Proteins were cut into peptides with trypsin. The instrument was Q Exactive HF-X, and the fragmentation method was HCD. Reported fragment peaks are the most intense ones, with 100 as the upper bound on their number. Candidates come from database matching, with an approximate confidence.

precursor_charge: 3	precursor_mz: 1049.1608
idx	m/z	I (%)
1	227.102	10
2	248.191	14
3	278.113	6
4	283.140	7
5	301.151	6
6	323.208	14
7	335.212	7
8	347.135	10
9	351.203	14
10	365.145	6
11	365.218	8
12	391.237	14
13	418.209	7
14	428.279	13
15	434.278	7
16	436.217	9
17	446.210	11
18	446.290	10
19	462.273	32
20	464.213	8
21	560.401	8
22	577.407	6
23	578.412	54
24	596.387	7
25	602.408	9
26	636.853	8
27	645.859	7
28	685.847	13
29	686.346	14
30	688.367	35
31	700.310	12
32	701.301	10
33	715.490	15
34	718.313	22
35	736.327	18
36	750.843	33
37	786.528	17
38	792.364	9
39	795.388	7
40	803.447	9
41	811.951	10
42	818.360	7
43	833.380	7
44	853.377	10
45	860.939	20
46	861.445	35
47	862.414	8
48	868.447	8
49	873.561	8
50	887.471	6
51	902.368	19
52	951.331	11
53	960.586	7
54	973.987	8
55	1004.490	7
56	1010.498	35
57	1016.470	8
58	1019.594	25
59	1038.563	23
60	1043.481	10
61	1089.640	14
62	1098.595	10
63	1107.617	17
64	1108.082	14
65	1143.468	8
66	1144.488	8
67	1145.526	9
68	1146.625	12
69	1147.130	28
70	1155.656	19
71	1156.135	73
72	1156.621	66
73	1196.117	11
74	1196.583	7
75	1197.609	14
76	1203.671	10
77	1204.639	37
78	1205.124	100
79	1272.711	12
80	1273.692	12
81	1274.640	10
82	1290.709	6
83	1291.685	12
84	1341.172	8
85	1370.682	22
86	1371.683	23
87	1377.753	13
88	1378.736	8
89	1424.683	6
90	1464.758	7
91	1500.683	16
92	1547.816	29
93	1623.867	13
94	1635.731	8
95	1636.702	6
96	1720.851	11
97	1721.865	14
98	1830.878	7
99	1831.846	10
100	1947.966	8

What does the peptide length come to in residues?
Length: 28 residues.

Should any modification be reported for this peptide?
Yes, modified as follows: a heavy SILAC label on R1, phosphorylation on T16, carbamidomethylation on C20, a SILAC label on K26 and a SILAC label on K28.

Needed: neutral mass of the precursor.
Evaluating 3 × (m/z − 1.00728) gives 3144.461 Da.

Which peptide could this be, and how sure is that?
R[Label:13C(6)]LAALALASSENSSST[Phospho]PEEC[Carbamidomethyl]EEMSEK[Label:2H(4)]PK[Label:2H(4)]
Confidence: highly likely, 95%

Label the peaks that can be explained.
248.191 (y2); 428.279 (b9-H2O++); 596.387 (y5); 602.408 (b6); 636.853 (b13-H2O++); 645.859 (b13++); 715.490 (b7); 750.843 (y12++); 786.528 (b8); 792.364 (y13-H3PO4++); 873.561 (b9); 887.471 (b18-H3PO4++); 960.586 (b10); 1043.481 (prec-NH3+++); 1089.640 (b11); 1145.526 (y9); 1203.671 (b12); 1272.711 (b13-H2O); 1273.692 (b13-NH3); 1290.709 (b13); 1377.753 (b14); 1464.758 (b15); 1500.683 (y12); 1547.816 (b16-H3PO4)

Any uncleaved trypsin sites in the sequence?
No missed sites.

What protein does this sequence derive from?
Nucleolar protein 56 (NOP56, O00567), residues 453 to 480.

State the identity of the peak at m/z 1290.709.
That's b13 at m/z 1290.709, in other words the first 13 residues (RLAALALASSENS), charge 1+.